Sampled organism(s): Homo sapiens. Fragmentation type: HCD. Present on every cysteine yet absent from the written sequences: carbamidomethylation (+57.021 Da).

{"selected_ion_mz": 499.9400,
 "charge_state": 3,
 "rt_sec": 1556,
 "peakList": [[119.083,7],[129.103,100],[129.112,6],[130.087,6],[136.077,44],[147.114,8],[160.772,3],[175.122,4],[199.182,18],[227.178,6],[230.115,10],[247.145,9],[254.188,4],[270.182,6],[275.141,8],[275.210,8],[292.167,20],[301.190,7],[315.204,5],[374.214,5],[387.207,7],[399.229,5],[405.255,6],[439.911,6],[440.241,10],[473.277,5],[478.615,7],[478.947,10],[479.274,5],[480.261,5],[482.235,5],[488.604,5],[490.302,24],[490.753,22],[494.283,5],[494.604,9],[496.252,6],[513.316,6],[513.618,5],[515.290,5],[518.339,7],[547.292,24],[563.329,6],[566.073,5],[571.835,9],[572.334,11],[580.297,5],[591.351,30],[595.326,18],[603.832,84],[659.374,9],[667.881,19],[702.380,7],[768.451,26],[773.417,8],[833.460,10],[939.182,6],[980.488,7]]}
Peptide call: YKLIM(+15.99)NQTSQKK (confidence 0.90)
Mods: oxidation on M5; Elemental formula: C65H112N18O20S; Calculated mass: 1496.8021 Da; Precursor error: -2.6 ppm; Explained intensity: 76%; Bond coverage: 9 of 11; Order not shown by the fragments: N6-Q7, S9-Q10
Explained peaks: y1-H2O = 129.103, y10++ = 603.832, immonium Y = 136.077, y5 = 591.351, y4 = 490.302, y9++ = 547.292, y8++ = 490.753, b2 = 292.167, y11++ = 667.881, int. LI-CO = 199.182, y10-NH3++ = 595.326, y10-CH4SO++ isotope = 572.334, parent-CH4SO+++ isotope = 478.947, int. QT = 230.115, y7 = 833.460, y10-CH4SO++ = 571.835, y11-NH3++ = 659.374, y2 = 275.210, b2-NH3 = 275.141, y1 = 147.114, parent-CH4SO+++ = 478.615, y6-NH3 = 702.380, b4 = 518.339, y8 = 980.488, int. LI = 227.178, y1-NH3 = 130.087, b8-NH3++ = 496.252, b3 = 405.255, y9-CH4SO++ = 515.290, y4-NH3 = 473.277, int. LIM(+15.99) = 374.214, y8-NH3++ = 482.235